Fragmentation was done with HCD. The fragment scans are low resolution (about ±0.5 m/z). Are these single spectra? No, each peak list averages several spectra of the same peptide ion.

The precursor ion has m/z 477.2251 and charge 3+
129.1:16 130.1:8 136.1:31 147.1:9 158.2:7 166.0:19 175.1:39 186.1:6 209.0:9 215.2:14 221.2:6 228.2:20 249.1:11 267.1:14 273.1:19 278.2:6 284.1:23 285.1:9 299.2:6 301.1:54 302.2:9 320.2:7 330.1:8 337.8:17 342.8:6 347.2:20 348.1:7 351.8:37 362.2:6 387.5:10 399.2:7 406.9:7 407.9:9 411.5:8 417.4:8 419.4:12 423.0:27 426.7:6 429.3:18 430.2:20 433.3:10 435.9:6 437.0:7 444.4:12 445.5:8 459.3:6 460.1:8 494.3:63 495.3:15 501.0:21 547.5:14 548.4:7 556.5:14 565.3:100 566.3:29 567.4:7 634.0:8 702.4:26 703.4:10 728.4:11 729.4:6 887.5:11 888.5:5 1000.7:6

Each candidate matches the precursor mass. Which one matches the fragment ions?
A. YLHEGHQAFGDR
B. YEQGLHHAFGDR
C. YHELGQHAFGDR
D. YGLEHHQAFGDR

The answer is C.

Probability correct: 99%
Assignments: 175.1 [y(1)]; 347.2 [y(3)]; 494.3 [y(4)]; 565.3 [y(5)]; 702.4 [y(6)]; 351.8 [y(6)²⁺]; 887.5 [y(8)]; 444.4 [y(8)²⁺]; 1000.7 [y(9)]; 501.0 [y(9)²⁺]; 634.0 [y(11)²⁺]; 423.0 [y(11)³⁺]; 301.1 [b(2)]; 430.2 [b(3)]; 728.4 [b(6)]; 433.3 [b(7)²⁺]; 419.4 [b(11)³⁺]; 158.2 [y(1)-NH3]; 330.1 [y(3)-NH3]; 342.8 [y(6)-H2O²⁺]; 556.5 [y(10)-H2O²⁺]; 273.1 [y(2)-NH3 or a(2)]; 136.1 [immonium Y]; 495.3 [y(4)+i]; 566.3 [y(5)+i]; 703.4 [y(6)+i]; 729.4 [b(6)+i]; 888.5 [y(8)+i]